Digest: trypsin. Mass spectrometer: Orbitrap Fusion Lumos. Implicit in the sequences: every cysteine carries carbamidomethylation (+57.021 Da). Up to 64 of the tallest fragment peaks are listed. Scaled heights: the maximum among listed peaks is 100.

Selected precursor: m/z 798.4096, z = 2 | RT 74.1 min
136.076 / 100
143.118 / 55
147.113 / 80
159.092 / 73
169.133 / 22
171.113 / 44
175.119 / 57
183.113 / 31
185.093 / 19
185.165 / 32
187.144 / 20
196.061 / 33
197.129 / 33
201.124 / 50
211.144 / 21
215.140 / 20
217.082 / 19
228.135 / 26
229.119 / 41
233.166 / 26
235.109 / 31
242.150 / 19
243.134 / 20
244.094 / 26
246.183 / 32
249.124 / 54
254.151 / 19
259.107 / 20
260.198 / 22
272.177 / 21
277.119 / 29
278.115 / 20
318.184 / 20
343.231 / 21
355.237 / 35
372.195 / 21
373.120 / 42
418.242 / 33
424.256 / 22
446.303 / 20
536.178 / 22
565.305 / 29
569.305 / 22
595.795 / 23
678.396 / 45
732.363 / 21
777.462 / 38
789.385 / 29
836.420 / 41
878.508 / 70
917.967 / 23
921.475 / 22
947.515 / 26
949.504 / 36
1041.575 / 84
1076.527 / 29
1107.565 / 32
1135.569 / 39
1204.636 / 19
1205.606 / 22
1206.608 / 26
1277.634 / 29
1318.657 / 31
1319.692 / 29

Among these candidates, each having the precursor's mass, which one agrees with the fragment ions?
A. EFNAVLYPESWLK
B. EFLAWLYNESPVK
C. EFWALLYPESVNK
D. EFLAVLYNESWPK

B fits best. Matched b and y ions stand at 4 for A, 9 for B, 5 for C and 5 for D.

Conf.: 99%
Fragment ions: 136.076 [immonium Y] | 147.113 [y1] | 159.092 [immonium W] | 249.124 [a2] | 836.420 [y7] | 1135.569 [y9] | 949.504 [y8] | 246.183 [y2] | 1319.692 [y11] | 277.119 [b2] | 1206.608 [y10] | 372.195 [b3-H2O] | 343.231 [y3] | 259.107 [b2-H2O]